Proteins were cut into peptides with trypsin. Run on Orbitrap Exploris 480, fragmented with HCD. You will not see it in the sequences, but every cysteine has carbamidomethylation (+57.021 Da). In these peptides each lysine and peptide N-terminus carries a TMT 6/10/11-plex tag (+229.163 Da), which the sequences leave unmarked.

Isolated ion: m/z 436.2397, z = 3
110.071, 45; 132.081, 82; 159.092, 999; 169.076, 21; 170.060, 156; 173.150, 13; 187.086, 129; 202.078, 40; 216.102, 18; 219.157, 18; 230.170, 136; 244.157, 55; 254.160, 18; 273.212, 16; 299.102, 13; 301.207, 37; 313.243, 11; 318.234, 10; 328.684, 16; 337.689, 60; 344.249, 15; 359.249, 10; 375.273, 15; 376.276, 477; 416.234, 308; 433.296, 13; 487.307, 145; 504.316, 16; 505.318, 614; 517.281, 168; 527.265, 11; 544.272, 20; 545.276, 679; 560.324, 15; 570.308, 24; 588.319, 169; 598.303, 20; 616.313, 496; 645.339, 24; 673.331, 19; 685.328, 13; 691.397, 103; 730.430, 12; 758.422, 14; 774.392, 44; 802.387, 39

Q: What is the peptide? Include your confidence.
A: ADEAWEK - 98%

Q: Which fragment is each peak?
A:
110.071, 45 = n/a; 132.081, 82 = n/a; 159.092, 999 = immonium W; 169.076, 21 = n/a; 170.060, 156 = n/a; 173.150, 13 = n/a; 187.086, 129 = n/a; 202.078, 40 = n/a; 216.102, 18 = n/a; 219.157, 18 = n/a; 230.170, 136 = cleaved tag; 244.157, 55 = y2-H2O²⁺; 254.160, 18 = n/a; 273.212, 16 = a1; 299.102, 13 = n/a; 301.207, 37 = b1; 313.243, 11 = n/a; 318.234, 10 = n/a; 328.684, 16 = n/a; 337.689, 60 = y3-NH3²⁺; 344.249, 15 = n/a; 359.249, 10 = y1-NH3; 375.273, 15 = n/a; 376.276, 477 = y1; 416.234, 308 = b2; 433.296, 13 = n/a; 487.307, 145 = y2-H2O; 504.316, 16 = n/a; 505.318, 614 = y2; 517.281, 168 = a3; 527.265, 11 = b3-H2O; 544.272, 20 = n/a; 545.276, 679 = b3; 560.324, 15 = n/a; 570.308, 24 = n/a; 588.319, 169 = a4; 598.303, 20 = b4-H2O; 616.313, 496 = b4; 645.339, 24 = n/a; 673.331, 19 = n/a; 685.328, 13 = n/a; 691.397, 103 = y3; 730.430, 12 = n/a; 758.422, 14 = n/a; 774.392, 44 = a5; 802.387, 39 = b5

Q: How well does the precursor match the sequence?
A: The computed m/z is 436.2396; the error is therefore +0.2 ppm.

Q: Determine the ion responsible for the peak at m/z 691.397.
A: The peak at m/z 691.397 is assigned to y3, which represents the last 3 residues (WEK), charge 1+.

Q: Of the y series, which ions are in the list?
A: y1, y2 and y3.